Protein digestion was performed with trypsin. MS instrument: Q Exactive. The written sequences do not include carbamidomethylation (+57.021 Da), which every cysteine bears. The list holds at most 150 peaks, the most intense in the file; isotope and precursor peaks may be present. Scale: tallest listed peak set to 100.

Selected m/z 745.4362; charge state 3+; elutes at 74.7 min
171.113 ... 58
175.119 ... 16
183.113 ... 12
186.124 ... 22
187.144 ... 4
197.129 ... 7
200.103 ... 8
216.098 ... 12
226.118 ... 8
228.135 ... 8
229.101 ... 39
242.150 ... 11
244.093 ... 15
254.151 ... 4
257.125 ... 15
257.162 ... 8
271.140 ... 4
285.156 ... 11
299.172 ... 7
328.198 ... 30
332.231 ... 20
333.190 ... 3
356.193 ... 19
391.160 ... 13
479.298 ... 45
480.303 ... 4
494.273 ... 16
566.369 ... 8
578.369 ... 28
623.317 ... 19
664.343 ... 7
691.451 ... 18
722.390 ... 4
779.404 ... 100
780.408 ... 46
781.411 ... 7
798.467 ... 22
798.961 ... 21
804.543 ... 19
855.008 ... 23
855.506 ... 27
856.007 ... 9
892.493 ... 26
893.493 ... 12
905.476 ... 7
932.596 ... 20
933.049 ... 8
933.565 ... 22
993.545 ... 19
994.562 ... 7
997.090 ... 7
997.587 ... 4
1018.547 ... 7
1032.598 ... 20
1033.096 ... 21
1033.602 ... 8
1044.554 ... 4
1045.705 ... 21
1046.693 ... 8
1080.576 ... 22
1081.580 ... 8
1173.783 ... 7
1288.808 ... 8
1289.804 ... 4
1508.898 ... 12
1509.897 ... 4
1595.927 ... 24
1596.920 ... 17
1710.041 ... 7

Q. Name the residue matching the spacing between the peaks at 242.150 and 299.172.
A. The step is 57.022; glycine (G) has residue mass 57.021 and matches it.

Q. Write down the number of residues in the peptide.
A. It contains 22 residues.

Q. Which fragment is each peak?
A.
y3 +GKK	332.231
y4 +F	479.298
y5 +V	578.369
y6 +I	691.451
y7 +L	804.543
y8 +Q	932.596
y10 +KL	1173.783
y11 +D	1288.808
y13 +GY	1508.898
y14 +S	1595.927
y14²⁺	798.467
y15²⁺ +L	855.008
y17²⁺ +GV	933.049
y19²⁺ +GA	997.090
y20²⁺ +A	1032.598
b2 +AV	171.113
b3 +A	242.150
b4 +G	299.172
internal AGA	200.103
internal VAG	228.135
internal AGAG	257.125
internal GAGV	285.156
y4 M+1	480.303
y15²⁺ M+1	855.506
y15²⁺ M+2	856.007
y19²⁺ M+1	997.587
y20²⁺ M+1	1033.096
y20²⁺ M+2	1033.602
y11 M+1	1289.804
y13 M+1	1509.897
y14 M+1	1596.920

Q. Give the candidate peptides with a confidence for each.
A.
* AVAGAGVLSGYDKLQLIVFGKK | very strong, 99%

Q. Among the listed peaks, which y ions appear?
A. y3, y4, y5, y6, y7, y8, y10, y11, y13, y14, y15, y17, y19 and y20.

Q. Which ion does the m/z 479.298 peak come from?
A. The ion y4 accounts for m/z 479.298: the last 4 residues (FGKK), charge 1+.

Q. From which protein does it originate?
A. ADP,ATP carrier protein 1, mitochondrial (AAC1, P31167), residues 354 to 375.